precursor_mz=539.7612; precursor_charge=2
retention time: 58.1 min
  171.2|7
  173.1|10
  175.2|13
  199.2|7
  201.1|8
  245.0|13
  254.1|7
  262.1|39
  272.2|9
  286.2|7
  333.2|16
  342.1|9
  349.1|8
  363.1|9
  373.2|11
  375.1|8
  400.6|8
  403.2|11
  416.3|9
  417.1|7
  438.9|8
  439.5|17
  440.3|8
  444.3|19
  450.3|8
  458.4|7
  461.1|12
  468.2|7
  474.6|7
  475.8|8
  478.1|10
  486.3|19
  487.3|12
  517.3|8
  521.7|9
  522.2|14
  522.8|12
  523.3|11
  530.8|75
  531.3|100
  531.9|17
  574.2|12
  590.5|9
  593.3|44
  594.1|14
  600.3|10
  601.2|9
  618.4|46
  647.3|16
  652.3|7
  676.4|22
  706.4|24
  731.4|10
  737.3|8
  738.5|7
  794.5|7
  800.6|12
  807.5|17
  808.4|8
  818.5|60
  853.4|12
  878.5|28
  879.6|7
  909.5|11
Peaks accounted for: 175.2 is y1, 363.1 is y3, 593.3 is y5, 706.4 is y6, 807.5 is y7, 878.5 is y8, 201.1 is b2, 272.2 is b3, 373.2 is b4, 486.3 is b5, 254.1 is b3-H2O, 173.1 is a2, 458.4 is a5, 530.8 is precursor-H2O^2+, 594.1 is y5 iso1, 808.4 is y7 iso1, 879.6 is y8 iso1
Assignment: LSATLDDMGR, probability 99%
Calculated monoisotopic mass: 1077.5125 Da; Share of listed intensity explained: 31%; Cleavages seen: 6 of 9; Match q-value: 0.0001; Protein: Digalactosyldiacylglycerol synthase (AB1Y20_012939, A0AB34IKR9); Residues: 174-183; Organism: Prymnesium parvum; Observed mass: 1077.508 Da

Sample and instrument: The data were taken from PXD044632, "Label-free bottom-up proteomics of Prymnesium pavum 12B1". The biological source of the sample is Prymnesium parvum. Conditions of this sample: strain: 12B1; material: lyophilized cell pellet; extract: tryptic peptides (urea/SDS lysate). Digested with trypsin. Which instrument and fragmentation? Orbitrap Fusion and CID. Fragment m/z values are accurate only to about 0.5.